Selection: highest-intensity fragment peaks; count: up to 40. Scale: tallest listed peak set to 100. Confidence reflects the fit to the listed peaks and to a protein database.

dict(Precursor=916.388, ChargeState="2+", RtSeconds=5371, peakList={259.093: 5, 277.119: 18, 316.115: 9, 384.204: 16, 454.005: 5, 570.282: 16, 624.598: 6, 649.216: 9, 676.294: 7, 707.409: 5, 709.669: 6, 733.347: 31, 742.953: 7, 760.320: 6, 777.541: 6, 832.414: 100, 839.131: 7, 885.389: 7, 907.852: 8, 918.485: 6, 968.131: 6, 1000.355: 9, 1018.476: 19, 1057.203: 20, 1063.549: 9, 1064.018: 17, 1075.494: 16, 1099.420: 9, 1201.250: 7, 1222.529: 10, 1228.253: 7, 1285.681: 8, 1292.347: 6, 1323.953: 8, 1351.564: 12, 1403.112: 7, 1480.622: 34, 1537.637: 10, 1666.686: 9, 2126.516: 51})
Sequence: FVHWYVGEGM[Oxidation]EEGEF - near certain
Modifications: oxidation on M10
Chemical formula: C85H110N18O26S
Measured neutral mass: 1830.761 Da
Order not fixed by the main ion series: F1-H3, G7-E8
Marked peaks:
m/z 259.093: int EE
m/z 277.119: y2-H2O
m/z 316.115: int EEG
m/z 384.204: b3
m/z 570.282: b4
m/z 676.294: b11++
m/z 733.347: b5
m/z 760.320: b13-H2O++
m/z 832.414: b6
m/z 1000.355: y9
m/z 1018.476: b8
m/z 1075.494: b9
m/z 1099.420: y10
m/z 1222.529: b10
m/z 1351.564: b11
m/z 1480.622: b12
m/z 1537.637: b13
m/z 1666.686: b14

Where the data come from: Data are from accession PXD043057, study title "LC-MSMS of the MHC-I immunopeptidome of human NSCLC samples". Species of origin: Homo sapiens. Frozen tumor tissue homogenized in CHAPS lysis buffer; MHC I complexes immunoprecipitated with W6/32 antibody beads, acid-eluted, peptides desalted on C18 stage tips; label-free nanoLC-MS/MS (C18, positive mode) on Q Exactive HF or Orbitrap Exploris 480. Experimental condition: material: lung tumor tissue; clinical group: non-small cell lung carcinoma; extract: MHC class I immunoprecipitation (W6/32), eluted peptides. There was no protease digestion in this experiment.